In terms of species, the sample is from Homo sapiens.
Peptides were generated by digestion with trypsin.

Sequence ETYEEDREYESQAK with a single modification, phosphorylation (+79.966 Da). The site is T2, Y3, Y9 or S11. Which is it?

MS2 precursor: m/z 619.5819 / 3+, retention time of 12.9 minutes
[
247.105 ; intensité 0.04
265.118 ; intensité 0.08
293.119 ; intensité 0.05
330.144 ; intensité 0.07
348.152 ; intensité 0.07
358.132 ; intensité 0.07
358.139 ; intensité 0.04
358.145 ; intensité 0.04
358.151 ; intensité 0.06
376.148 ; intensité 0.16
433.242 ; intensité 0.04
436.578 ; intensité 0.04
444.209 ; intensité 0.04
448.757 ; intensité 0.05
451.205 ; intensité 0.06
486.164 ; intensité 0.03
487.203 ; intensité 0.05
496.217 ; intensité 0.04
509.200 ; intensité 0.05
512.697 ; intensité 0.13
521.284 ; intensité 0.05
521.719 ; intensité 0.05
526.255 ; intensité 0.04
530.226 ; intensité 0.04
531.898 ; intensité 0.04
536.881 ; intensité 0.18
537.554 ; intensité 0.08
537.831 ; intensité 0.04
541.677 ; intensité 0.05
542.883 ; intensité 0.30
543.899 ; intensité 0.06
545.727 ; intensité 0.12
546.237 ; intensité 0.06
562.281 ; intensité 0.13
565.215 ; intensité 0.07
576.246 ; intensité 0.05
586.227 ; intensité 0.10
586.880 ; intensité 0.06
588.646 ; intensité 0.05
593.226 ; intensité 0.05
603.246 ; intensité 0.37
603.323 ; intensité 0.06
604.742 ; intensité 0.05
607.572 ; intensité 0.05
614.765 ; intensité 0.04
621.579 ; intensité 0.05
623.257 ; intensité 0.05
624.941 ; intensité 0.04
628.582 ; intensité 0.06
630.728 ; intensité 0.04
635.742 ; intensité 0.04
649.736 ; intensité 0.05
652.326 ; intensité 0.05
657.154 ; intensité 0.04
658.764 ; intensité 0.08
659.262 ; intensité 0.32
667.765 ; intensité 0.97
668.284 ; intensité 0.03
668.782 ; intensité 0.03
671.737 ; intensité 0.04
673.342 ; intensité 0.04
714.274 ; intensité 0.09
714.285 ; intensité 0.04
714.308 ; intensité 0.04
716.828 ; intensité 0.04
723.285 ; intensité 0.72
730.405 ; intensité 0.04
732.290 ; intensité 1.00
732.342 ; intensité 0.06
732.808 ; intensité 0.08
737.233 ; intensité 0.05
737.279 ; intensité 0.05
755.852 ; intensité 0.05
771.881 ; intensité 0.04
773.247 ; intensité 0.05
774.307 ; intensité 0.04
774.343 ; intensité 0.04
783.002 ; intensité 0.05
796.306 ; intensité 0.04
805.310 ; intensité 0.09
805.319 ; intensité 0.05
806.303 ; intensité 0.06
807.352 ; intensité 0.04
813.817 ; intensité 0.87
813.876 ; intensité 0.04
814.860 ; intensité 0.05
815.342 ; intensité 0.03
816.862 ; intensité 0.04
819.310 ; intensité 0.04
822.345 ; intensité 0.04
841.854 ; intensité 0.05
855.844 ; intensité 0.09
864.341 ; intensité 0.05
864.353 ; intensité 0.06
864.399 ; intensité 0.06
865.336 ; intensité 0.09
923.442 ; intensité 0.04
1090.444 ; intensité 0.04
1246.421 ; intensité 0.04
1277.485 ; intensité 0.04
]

Putting the modification on Y9 matches y4 at 433.242 and y5 at 562.281; putting it on S11 does not. Compatible with y9^2+ at 603.246, y10^2+ at 667.765 and y11^2+ at 732.290: Y9. Not compatible: Y3. y10^2+ at 667.765, y11^2+ at 732.290 and y12^2+ at 813.817 will fit Y9 but will not fit T2. The answer is Y9, corresponding to ETYEEDREY[Phospho]ESQAK.

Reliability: very strong
Identified fragments:
247.11  internal TY-H2O
265.12  internal TY
376.15  b3-H2O
433.24  y4
542.88  y12^3+
545.73  y8^2+
562.28  y5
603.25  y9^2+
658.76  y10-H2O^2+
667.77  y10^2+
723.29  y11-H2O^2+
732.29  y11^2+
805.31  y6
813.82  y12^2+
864.34  y13^2+
1090.44  y8